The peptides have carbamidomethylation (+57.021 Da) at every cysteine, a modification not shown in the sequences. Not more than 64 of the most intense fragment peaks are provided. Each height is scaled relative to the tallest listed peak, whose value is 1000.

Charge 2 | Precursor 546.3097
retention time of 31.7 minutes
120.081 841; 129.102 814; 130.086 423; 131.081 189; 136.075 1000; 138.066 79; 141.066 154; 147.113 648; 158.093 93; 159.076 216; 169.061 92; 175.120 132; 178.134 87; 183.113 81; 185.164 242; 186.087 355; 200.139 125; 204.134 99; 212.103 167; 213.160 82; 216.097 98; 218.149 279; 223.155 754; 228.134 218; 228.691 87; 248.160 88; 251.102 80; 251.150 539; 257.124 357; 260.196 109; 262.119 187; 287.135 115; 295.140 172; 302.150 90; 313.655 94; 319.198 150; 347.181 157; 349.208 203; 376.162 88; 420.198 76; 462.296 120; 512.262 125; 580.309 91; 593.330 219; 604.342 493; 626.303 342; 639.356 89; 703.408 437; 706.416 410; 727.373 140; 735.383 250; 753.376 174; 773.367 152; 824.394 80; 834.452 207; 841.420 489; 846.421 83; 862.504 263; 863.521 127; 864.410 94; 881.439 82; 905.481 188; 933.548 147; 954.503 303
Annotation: 129.102 is y1-H2O, 130.086 is y1-NH3, 131.081 is a2, 141.066 is b2-H2O, 147.113 is y1, 159.076 is b2, 212.103 is b3-H2O, 216.097 is int(SAG), 228.134 is int(AGV), 248.160 is y2, 287.135 is b4, 349.208 is y3, 462.296 is y4, 593.330 is y5, 706.416 is y6, 862.504 is y8, 933.548 is y9
ID: ASAGVIMITTK 0.99
Modified residues: none; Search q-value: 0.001; Observed mass: 1090.605 Da
Probably mixed in: HLNFNFTAK, 2+, precursor 546.28. Ions: 218.149 is y2, 251.150 is b2, 319.198 is y3, 512.262 is b4, 580.309 is y5, 626.303 is b5, 727.373 is y6, 773.367 is b6, 841.420 is y7, 954.503 is y8

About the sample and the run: Digestion was done with trypsin. MS/MS on Q Exactive HF, fragmentation by HCD.